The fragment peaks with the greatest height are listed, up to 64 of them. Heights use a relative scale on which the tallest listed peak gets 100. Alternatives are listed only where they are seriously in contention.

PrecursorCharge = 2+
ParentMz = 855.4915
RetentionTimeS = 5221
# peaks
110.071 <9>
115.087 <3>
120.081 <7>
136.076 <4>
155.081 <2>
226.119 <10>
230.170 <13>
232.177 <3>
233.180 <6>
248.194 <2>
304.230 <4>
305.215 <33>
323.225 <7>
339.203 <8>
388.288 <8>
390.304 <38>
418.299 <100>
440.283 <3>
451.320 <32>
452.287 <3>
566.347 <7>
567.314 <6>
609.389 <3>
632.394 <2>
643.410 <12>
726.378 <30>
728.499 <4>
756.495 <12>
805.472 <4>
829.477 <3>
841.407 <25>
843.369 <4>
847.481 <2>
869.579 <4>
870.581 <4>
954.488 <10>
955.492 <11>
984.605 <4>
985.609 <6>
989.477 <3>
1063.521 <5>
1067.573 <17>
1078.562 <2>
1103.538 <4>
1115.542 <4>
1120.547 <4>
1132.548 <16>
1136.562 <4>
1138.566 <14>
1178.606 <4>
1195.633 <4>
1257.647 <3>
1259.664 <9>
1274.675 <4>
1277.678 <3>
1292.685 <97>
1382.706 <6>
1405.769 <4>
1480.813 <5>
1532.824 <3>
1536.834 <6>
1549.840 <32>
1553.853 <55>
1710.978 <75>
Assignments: 451.32 y(1) +K[TMTpro], 566.35 y(2) +D, 726.38 y(3) +C[Carbamidomethyl], 841.41 y(4) +D, 954.49 y(5) +L, 1067.57 y(6) +L, 1195.63 y(7) +Q, 1292.69 y(8) +P, 418.30 b(1) +[TMTpro]-L, 643.41 b(3) +PQ, 756.50 b(4) +L, 869.58 b(5) +L, 984.61 b(6) +D, 1259.66 b(8) +C[Carbamidomethyl]D, 1178.61 y(7)-17, 1274.68 y(8)-18, 390.30 a(1), 728.50 a(4), 226.12 internal-PQ, 339.20 internal-PQL, 452.29 internal-PQLL, 567.31 internal-PQLLD, 305.22 tag ion, 870.58 b(5) M+1, 955.49 y(5) M+1
Candidate sequences: {"[TMTpro]-LPQLLDC[Carbamidomethyl]DK[TMTpro]": "high"}
Matched intensity: 58% | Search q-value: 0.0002 | Taxon: Rattus norvegicus | Precursor neutral mass: 1708.968 Da

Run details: Species: Rattus norvegicus. Conditions of this sample: material: hippocampus; time: young adult (8 weeks old at start); tmt mix: ethanol gavage and water gavage rats; fraction: 9. The protease here was trypsin. Acquisition was done on Q Exactive HF.